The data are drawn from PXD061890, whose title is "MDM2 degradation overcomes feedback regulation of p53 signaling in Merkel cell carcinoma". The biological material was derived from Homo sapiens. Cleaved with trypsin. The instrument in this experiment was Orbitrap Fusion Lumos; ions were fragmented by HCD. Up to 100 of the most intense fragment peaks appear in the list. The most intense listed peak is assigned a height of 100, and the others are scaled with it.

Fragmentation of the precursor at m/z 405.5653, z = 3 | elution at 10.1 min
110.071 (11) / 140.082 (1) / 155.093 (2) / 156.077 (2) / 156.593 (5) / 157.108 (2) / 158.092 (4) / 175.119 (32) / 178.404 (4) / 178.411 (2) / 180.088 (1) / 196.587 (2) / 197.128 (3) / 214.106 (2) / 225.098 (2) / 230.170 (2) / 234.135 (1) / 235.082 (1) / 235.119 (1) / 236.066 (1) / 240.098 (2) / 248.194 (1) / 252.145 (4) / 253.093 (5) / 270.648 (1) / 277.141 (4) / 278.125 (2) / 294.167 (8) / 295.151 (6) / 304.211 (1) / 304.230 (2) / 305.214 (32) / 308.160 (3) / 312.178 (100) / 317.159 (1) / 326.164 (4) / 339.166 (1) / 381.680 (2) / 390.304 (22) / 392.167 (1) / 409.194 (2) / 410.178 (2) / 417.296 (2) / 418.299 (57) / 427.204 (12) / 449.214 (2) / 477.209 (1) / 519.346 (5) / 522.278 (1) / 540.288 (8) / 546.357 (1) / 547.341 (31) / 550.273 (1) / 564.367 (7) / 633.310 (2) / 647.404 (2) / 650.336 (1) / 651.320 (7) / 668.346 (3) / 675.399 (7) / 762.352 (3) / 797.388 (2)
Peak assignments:
| m/z | ion |
|---|---|
| 175.12 | y1 +R |
| 312.18 | y2 +H |
| 156.59 | y2 2+ |
| 427.20 | y3 +D |
| 214.11 | y3 2+ |
| 540.29 | y4 +L |
| 270.65 | y4 2+ |
| 668.35 | y5 +Q |
| 797.39 | y6 +E |
| 418.30 | b1 +[+304.2071]-L |
| 547.34 | b2 +E |
| 675.40 | b3 +Q |
| 157.11 | y1-H2O |
| 158.09 | y1-NH3 |
| 294.17 | y2-H2O |
| 295.15 | y2-NH3 |
| 409.19 | y3-H2O |
| 410.18 | y3-NH3 |
| 522.28 | y4-H2O |
| 650.34 | y5-H2O |
| 651.32 | y5-NH3 |
| 326.16 | y5-NH3 2+ |
| 390.30 | a1 |
| 519.35 | a2 |
| 647.40 | a3 |
| 225.10 | internal DH-CO |
| 253.09 | internal DH |
| 110.07 | H immonium |
| 305.21 | whole tag |
Peptide call: [+304.2071]-LEQLDHR, very high
Mods: a TMTpro tag on the N-terminus
Precursor error: +0.1 ppm
Backbone bonds with an ion: 6 of 6
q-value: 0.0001
Taxon: Homo sapiens
Precursor neutral mass: 1213.674 Da